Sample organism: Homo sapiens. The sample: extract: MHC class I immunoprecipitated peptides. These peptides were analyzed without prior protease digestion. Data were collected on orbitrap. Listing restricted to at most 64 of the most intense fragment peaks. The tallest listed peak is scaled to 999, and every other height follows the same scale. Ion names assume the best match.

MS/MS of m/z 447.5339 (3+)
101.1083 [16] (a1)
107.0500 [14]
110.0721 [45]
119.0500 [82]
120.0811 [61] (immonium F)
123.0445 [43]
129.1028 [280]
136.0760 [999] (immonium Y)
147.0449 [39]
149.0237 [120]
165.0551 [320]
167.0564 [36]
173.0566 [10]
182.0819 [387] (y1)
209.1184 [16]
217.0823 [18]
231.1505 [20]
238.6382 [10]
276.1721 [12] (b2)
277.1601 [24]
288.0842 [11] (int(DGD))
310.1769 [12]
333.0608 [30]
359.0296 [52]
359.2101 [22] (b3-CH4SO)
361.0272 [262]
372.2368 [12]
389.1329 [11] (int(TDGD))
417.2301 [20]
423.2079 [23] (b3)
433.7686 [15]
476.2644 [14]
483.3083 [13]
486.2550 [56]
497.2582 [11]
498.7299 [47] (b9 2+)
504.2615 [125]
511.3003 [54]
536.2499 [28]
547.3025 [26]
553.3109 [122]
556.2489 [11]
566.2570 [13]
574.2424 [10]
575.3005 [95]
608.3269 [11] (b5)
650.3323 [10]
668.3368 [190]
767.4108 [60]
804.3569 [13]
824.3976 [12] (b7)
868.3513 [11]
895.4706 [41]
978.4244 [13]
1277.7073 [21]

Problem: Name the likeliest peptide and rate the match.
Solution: KFM[+15.9949]GKTDGDYY
Assignment confidence: near certain, 99%

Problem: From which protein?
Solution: CWF19-like protein 2 (CWF19L2, Q2TBE0), residues 624 to 634.

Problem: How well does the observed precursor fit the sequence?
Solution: By calculation the m/z is 447.5324, which means an error of +3.3 ppm.

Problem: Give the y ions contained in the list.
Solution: y1.